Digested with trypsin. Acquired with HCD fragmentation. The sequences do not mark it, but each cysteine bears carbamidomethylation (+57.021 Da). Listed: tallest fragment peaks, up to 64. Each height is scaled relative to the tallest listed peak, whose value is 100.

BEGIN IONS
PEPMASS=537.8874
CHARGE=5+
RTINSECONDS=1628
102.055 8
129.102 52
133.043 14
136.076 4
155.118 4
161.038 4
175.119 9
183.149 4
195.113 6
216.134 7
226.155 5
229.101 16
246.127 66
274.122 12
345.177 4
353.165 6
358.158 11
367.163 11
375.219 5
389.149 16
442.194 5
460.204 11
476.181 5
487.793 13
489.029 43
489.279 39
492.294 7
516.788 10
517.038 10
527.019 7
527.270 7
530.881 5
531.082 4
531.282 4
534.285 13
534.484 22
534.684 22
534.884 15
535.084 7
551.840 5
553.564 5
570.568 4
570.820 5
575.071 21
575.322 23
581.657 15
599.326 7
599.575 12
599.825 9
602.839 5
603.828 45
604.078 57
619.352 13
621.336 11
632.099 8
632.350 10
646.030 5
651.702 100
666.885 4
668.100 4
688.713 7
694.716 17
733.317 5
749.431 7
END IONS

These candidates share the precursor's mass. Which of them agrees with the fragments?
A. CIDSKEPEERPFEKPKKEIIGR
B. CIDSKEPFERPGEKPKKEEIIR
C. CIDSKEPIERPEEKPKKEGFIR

The peptide is CIDSKEPIERPEEKPKKEGFIR (C).

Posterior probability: 0.99
Annotation:
102.055 → immonium E
133.043 → a1+
175.119 → y1+
216.134 → int. SK
226.155 → int. KP
246.127 → a2+
274.122 → b2+
345.177 → int. SKE
358.158 → b6-H2O++
367.163 → b6++
375.219 → y6++
389.149 → b3+
460.204 → int. DSKE
476.181 → b4+
487.793 → y8++
492.294 → y4+
534.285 → precursor-H2O^5
534.484 → precursor-NH3^5
534.684 → precursor-NH3^5 iso1
534.884 → precursor-NH3^5 iso2
535.084 → precursor-NH3^5 iso3
551.840 → y9++
581.657 → y14+++
619.352 → y15+++
621.336 → y5+
651.702 → y16+++
694.716 → y17+++
733.317 → b6+
749.431 → y6+